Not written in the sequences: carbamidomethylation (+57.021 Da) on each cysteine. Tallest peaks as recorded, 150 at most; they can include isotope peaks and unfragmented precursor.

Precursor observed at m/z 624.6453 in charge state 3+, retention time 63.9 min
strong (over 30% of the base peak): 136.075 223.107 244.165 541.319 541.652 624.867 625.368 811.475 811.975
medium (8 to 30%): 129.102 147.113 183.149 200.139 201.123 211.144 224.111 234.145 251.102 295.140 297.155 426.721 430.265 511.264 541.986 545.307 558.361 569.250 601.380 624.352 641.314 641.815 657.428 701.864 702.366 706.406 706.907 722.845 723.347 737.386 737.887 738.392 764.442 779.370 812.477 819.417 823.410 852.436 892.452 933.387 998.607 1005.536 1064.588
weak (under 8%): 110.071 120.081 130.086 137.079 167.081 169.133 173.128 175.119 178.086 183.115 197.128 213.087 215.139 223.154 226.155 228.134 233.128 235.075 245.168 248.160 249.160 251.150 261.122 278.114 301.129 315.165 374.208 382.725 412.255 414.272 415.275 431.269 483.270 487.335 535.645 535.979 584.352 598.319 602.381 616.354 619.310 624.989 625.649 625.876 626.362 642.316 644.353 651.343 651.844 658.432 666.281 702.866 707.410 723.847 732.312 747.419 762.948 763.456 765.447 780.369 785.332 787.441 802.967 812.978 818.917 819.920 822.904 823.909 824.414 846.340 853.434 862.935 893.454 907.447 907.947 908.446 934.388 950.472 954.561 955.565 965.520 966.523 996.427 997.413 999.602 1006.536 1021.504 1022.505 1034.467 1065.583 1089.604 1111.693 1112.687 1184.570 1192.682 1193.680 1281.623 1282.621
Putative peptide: GGISIYPYANYGRPDTK [0.99]
PTMs: none
Monoisotopic mass: 1870.9214 Da
Mass error: -3.9 ppm
Intensity explained: 17%
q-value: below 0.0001
Organism: Bacteroides intestinalis
Residues whose order the peaks leave open: G1-I3, N10-D15
Ions assigned:
129.102	y1-18
130.086	y1-17
136.075	Y immonium
137.079	Y immonium isotope
147.113	y1
200.139	a3
228.134	b3
248.160	y2
297.155	b4-18
315.165	b4
641.314	y11^2+
641.815	y11^2+ isotope
642.316	y11^2+ 2nd isotope
722.845	y12^2+
723.347	y12^2+ isotope
723.847	y12^2+ 2nd isotope
822.904	y14^2+
950.472	y8
1021.504	y9
1022.505	y9 isotope
1184.570	y10
1281.623	y11
1282.621	y11 isotope

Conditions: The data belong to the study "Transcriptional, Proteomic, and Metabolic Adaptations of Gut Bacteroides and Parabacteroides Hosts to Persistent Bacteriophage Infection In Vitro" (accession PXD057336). The peptides come from proteins digested with trypsin. Fragmentation was carried out by HCD, with Orbitrap Exploris 480 as the instrument.